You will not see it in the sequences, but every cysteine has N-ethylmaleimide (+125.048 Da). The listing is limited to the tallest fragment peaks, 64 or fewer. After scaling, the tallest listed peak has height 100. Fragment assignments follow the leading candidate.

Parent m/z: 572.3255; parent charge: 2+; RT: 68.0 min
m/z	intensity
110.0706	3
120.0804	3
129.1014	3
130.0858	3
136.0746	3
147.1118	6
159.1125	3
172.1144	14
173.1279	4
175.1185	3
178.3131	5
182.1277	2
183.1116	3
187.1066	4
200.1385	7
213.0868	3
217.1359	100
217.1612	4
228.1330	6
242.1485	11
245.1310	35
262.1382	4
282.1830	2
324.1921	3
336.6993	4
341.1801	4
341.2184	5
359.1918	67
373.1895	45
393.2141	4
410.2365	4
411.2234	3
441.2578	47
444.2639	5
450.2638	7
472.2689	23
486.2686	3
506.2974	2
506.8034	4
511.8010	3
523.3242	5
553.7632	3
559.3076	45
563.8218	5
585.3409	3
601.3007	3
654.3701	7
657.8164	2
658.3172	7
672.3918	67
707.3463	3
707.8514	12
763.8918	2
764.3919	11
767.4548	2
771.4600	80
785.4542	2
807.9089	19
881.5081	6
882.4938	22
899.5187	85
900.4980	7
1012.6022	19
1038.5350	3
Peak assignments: 147.1118 = y1+, 262.1382 = y2+, 359.1918 = y3+, 559.3076 = y5+, 672.3918 = y6+, 336.6993 = y6++, 771.4600 = y7+, 899.5187 = y8+, 450.2638 = y8++, 1012.6022 = y9+, 506.8034 = y9++, 245.1310 = b2+, 373.1895 = b3+, 585.3409 = b5+, 785.4542 = b7+, 129.1014 = y1-H2O+, 130.0858 = y1-NH3+, 341.1801 = y3-H2O+, 881.5081 = y8-H2O+, 882.4938 = y8-NH3+, 441.2578 = y8-H2O++, 217.1359 = a2+, 200.1385 = QV-CO internal, 213.0868 = PD internal, 228.1330 = QV internal, 242.1485 = LQ internal, 341.2184 = LQV internal
Top hit: MLQVLSLPDK
Posterior probability: 99%
PTMs: none; Elemental formula: C51H90N12O15S; Calculated mass: 1142.6369 Da; Mass error: -0.4 ppm; Share of listed intensity explained: 78%; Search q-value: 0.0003; Measured neutral mass: 1142.636 Da; Order not shown by the fragments: S6-L7

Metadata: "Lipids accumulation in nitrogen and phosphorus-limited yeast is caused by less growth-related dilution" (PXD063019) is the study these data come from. The study's record names Yarrowia lipolytica and Rhodotorula toruloides. Sample details: strain: IFO0880; material: cells; method: label-free data-dependent acquisition, Orbitrap Fusion Lumos. The peptides come from proteins digested with trypsin. Fragmentation = HCD.